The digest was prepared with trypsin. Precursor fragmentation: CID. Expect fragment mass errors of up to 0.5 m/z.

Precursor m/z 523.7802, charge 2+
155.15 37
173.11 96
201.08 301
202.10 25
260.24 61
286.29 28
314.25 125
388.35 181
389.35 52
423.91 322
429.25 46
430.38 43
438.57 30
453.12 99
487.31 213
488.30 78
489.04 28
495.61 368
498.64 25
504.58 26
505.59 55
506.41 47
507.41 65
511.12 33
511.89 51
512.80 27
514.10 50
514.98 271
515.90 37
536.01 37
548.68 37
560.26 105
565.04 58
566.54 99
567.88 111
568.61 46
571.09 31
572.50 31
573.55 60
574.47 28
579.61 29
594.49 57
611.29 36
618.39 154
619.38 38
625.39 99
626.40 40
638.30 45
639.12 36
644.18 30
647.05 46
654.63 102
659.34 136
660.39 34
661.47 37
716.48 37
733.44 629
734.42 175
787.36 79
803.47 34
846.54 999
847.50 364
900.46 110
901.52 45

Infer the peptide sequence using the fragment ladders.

Given a precursor m/z of 523.7802 and a charge of 2+, the neutral mass equals 1045.546 Da.

Here is the y series, read from the C-terminus and starting from water plus a proton (19.018):
y2 260.24: +241.22 = tentatively K/Q + L/I, order unknown
y3 388.35: +128.11 = K/Q
y4 487.31: +98.96 = V
y5 618.39: +131.08 = M
y6 733.44: +115.05 = D
y7 846.54: +113.10 = L/I
Delta (MH+ - last y): 200.01 = tentatively A + E, or L/I + S, or T + V, order unknown

The b ions, taken from the N-terminus, build up from a proton (1.007):
b2 201.08: +200.07 = tentatively A + E, or L/I + S, or T + V, order unknown
b3 314.25: +113.17 = L/I
b4 429.25: +115.00 = D
b5 560.26: +131.01 = M
b6 659.34: +99.08 = V
b7 787.36: +128.02 = K/Q
b8 900.46: +113.10 = L/I
Whole peptide (MH+, less water) minus the last b ion: 128.08 = K/Q

From these steps alone: {200.07}LDMV(K/Q)L(K/Q). Each L may be isoleucine.

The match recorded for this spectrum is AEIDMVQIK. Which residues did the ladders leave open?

AE accounts for the 200.07 gap (calc. 200.080).
Total: 1045.548 Da calculated, 1045.546 Da from the precursor.

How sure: 0.99
Labelled peaks:
y2 +IK	260.24
y3 +Q	388.35
y4 +V	487.31
y5 +M	618.39
y6 +D	733.44
y7 +I	846.54
y7++	423.91
b2 +AE	201.08
b3 +I	314.25
b4 +D	429.25
b5 +M	560.26
b6 +V	659.34
b7 +Q	787.36
b8 +I	900.46
y6-NH3	716.48
a2	173.11
a3	286.29
prec-H2O++	514.98
y3 isotope	389.35
y5 isotope	619.38
b6 isotope	660.39
y6 isotope	734.42
y7 isotope	847.50
b8 isotope	901.52